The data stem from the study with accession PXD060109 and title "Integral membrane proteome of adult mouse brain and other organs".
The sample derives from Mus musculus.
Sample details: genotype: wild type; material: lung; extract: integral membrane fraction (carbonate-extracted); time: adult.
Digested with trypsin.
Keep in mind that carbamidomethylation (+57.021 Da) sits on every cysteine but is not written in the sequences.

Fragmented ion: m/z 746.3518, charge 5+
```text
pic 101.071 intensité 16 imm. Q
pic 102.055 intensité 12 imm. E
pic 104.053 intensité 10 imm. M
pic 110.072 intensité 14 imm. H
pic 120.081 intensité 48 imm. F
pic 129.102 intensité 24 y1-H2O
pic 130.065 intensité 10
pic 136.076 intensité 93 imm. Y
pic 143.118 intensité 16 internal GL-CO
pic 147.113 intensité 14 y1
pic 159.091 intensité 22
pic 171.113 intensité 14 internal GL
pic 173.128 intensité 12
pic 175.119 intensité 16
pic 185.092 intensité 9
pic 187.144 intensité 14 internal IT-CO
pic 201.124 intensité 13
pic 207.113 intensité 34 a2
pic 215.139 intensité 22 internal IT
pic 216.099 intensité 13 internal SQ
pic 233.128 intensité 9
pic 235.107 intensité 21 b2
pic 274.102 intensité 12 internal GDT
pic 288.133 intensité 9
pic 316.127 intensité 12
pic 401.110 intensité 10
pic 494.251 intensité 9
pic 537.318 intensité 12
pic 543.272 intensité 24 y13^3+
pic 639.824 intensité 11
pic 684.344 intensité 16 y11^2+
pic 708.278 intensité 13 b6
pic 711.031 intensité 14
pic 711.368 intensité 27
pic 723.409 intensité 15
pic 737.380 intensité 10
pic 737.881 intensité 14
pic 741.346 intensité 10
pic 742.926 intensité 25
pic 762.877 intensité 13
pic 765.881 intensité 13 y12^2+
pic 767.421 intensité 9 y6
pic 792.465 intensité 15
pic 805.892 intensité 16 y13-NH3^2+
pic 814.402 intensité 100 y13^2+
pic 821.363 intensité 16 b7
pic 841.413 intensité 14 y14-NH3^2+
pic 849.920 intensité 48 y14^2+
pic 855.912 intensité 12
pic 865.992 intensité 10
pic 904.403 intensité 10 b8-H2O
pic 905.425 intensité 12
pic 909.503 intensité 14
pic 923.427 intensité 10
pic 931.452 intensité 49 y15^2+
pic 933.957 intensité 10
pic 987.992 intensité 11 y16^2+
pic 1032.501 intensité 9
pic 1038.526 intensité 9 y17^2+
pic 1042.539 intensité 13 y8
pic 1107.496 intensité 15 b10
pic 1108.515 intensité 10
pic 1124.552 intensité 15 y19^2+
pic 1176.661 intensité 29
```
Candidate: AYSQEEITQGLEMGDTLYAPYSTHFQLQNHQK
ID confidence: probable, 90%
Other candidates: none in contention
Modifications: none; Molecular formula: C164H243N43O55S; Calculated mass: 3726.7260 Da; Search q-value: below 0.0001; Protein: Retinoic acid-induced protein 3 (Gprc5a, Q8BHL4); Residues: 301-332; Species: Mus musculus; Order not shown by the fragments: A1-Y2, S3-E6, T8-G10, L11-M13, G14-D15, S22-H24, F25-Q26, L27-Q31